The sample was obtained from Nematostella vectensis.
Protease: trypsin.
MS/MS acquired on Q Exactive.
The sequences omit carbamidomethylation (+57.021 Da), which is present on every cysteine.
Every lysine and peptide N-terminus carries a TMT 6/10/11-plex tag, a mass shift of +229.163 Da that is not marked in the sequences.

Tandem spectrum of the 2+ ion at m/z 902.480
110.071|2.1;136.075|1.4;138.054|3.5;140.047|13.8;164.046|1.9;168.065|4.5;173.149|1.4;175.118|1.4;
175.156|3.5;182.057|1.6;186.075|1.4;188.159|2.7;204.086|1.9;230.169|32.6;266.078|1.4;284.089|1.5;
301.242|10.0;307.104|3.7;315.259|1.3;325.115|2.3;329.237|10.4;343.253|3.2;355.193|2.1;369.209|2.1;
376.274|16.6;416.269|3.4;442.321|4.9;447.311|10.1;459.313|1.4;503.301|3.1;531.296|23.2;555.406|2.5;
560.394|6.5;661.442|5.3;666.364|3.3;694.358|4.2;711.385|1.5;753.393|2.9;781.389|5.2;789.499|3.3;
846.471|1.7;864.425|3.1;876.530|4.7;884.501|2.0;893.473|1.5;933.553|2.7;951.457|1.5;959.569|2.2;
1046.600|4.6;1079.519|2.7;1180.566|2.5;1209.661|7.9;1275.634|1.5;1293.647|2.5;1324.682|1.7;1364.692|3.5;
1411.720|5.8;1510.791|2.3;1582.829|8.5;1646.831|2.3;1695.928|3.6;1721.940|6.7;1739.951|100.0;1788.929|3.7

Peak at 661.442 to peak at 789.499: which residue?
The interval measures 128.057 and matches glutamine (Q), residue mass 128.059.

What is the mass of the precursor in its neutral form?
1802.945 Da = 2 × (m/z − 1.00728).

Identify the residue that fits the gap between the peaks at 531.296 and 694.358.
Measured gap 163.062 versus residue mass 163.063: a match to tyrosine (Y).

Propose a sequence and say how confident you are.
VSDYSM[Oxidation]SQTLAK
Estimated confidence: confident
Other contenders: n/a

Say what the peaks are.
ion	m/z
y1	376.274
y2	447.311
y3	560.394
y4	661.442
y5	789.499
y6	876.530
b1	329.237
b2	416.269
b3	531.296
b4	694.358
b5	781.389
y7-CH4SO	959.569
y8-CH4SO	1046.600
y9-CH4SO	1209.661
y10-CH4SO	1324.682
y11-CH4SO	1411.720
b6-CH4SO	864.425
b7-CH4SO	951.457
b8-CH4SO	1079.519
b9-CH4SO	1180.566
b10-CH4SO	1293.647
b11-CH4SO	1364.692
a1	301.242
a3	503.301
a4	666.364
a5	753.393
p-H2O 2+	893.473
Imm-Y	136.075
tag ion	230.169

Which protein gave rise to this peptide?
MACPF domain-containing protein (NEMVEDRAFT_v1g211816, A7SG86), residues 128 to 139.

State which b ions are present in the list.
b1, b2, b3, b4 and b5.